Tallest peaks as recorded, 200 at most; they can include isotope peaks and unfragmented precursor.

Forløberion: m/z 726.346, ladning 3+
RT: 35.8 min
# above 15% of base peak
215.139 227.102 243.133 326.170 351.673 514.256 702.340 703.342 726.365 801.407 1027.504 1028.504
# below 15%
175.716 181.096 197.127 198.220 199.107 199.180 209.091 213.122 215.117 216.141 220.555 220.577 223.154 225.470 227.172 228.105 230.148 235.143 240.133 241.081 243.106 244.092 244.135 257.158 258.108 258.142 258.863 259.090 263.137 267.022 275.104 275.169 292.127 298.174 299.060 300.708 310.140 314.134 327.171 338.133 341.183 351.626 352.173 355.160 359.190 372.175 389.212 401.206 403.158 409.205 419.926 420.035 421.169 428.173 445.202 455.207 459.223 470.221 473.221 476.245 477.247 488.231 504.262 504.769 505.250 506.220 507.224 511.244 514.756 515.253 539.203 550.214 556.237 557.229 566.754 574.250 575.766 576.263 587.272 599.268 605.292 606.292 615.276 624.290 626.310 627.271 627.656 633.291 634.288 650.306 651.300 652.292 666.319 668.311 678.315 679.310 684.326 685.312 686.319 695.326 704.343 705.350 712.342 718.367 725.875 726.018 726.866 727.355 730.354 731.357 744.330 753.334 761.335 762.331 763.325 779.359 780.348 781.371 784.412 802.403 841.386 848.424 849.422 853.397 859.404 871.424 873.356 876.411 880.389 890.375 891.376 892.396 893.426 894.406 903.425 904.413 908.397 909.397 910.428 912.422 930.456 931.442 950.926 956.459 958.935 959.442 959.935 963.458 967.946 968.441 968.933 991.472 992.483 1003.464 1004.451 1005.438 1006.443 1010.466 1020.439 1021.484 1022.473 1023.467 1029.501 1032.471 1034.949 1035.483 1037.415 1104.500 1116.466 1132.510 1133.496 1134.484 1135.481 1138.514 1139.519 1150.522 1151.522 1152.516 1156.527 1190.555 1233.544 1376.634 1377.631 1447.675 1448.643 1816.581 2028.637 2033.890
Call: LEETKEYQEPEVPESNQK
Est. probability: 99%
Formula: C93H145N23O37 | Calculated monoisotopic mass: 2176.0172 Da | Explained intensity: 70% | Backbone bonds with an ion: 15 of 17 | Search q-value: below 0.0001 | Taxon: Homo sapiens
Explained peaks: y2 = 275.17, y3 = 389.21, y4 = 476.25, y5 = 605.29, y6 = 702.34, y6++ = 351.67, y7 = 801.41, y7++ = 401.21, y8 = 930.46, y9 = 1027.50, y9++ = 514.26, y10 = 1156.53, y12 = 1447.68, y15++ = 903.43, y16++ = 967.95, y17++ = 1032.47, b2 = 243.13, b3 = 372.18, b4 = 473.22, b6 = 730.35, b7 = 893.43, b8 = 1021.48, b8++ = 511.24, b9 = 1150.52, b9++ = 575.77, b10++ = 624.29, b11 = 1376.63, y2-H2O = 257.16, y2-NH3 = 258.14, y4-NH3 = 459.22, y5-H2O = 587.27, y6-H2O = 684.33, y6-NH3 = 685.31, y9-NH3 = 1010.47, y9-H2O++ = 505.25, y11-NH3++ = 634.29, y13-NH3++ = 780.35, y16-H2O++ = 958.94, b4-H2O = 455.21, b6-H2O = 712.34, b8-H2O = 1003.46, b8-NH3 = 1004.45, b9-H2O = 1132.51, b9-NH3 = 1133.50, b9-H2O++ = 566.75, b10-H2O++ = 615.28, a2 = 215.14, internal VP = 197.13, internal EP-CO = 199.11, internal EP-H2O = 209.09, internal EP = 227.10, internal TK = 230.15, internal EE-H2O = 241.08, internal NQ = 243.11, internal QE = 258.11, internal EE = 259.09, internal YQ = 292.13, internal PES = 314.13, internal PEV = 326.17, internal ETK-H2O = 341.18, internal QEP = 355.16, internal ETK = 359.19, internal EYQ-H2O = 403.16, internal EYQ = 421.17, internal PESN = 428.17, internal EETK = 488.23, internal EYQE = 550.21, internal PESNQ = 556.24, a2 13C = 216.14, internal EP 13C = 228.11, b2 13C = 244.14, internal PEV 13C = 327.17, y6++ 13C = 352.17, y4 13C = 477.25, y9++ 13C = 514.76, y9++ 13C2 = 515.25, b9++ 13C = 576.26, y5 13C = 606.29, y6-NH3 13C = 686.32, y6 13C = 703.34, y6 13C2 = 704.34, y6 13C3 = 705.35, b6 13C = 731.36, y16-H2O++ 13C = 959.44, y16++ 13C = 968.44, y9 13C = 1028.50, y9 13C2 = 1029.50, b9 13C = 1151.52, b11 13C = 1377.63

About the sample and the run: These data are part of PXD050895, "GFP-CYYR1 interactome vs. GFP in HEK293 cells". Material from Homo sapiens was analysed. Recorded for this sample: strain: HEK293; material: cell lysate; extract: GFP-Trap affinity pull-down. Protein cleavage by trypsin. These are HCD spectra acquired on Q Exactive HF-X.